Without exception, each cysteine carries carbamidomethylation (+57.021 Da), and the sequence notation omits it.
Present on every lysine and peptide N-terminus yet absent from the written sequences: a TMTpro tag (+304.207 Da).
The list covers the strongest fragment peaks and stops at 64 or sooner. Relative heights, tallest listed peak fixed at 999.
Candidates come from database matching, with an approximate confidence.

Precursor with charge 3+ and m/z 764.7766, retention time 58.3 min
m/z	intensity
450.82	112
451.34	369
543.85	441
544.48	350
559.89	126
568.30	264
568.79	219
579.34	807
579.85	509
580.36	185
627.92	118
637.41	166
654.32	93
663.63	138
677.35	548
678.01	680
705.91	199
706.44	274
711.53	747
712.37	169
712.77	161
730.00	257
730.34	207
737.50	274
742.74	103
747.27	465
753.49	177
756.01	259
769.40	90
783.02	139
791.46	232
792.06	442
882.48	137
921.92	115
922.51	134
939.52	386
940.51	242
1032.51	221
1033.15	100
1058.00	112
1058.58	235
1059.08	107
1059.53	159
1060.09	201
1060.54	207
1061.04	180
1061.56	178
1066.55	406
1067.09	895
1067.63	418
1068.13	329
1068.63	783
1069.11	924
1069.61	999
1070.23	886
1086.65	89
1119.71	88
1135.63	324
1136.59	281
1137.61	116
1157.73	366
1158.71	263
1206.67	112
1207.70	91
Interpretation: KYGEAPVGNGPYK
How sure: firm
Modified residues: only the fixed ones; Theoretical neutral mass: 2291.3096 Da; Mass error: -0.7 ppm; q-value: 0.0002; Order not shown by the fragments: G3-E4, N9-G10, P11-Y12
Peak annotations: b4-17 at 1069.61; b5^2+ at 579.34; b4-18 at 1068.63; y3 at 711.53; b7^2+ at 677.35; b4^2+ at 543.85; y6 at 939.52; y1 at 451.34; b5 at 1157.73; y8 at 1135.63; y8 M+1 at 1136.59; b1 at 737.50; y8^2+ at 568.30; b5 M+1 at 1158.71; y6 M+1 at 940.51; b10^2+ at 791.46; b8^2+ at 705.91; y3 M+1 at 712.37; y5 at 882.48; y6-17 at 922.51; b6^2+ at 627.92; y9 at 1206.67; b2^2+ at 450.82; y9 M+1 at 1207.70; b4 at 1086.65

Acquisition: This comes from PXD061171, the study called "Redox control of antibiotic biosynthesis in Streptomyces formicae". The origin of the sample is Streptomyces formicae. The sample: material: whole-cell biomass; medium: SFM agar; time: 5 days growth. Digest: trypsin. Spectra from Orbitrap Eclipse, fragmentation method CID. Expect fragment mass errors of up to 0.5 m/z.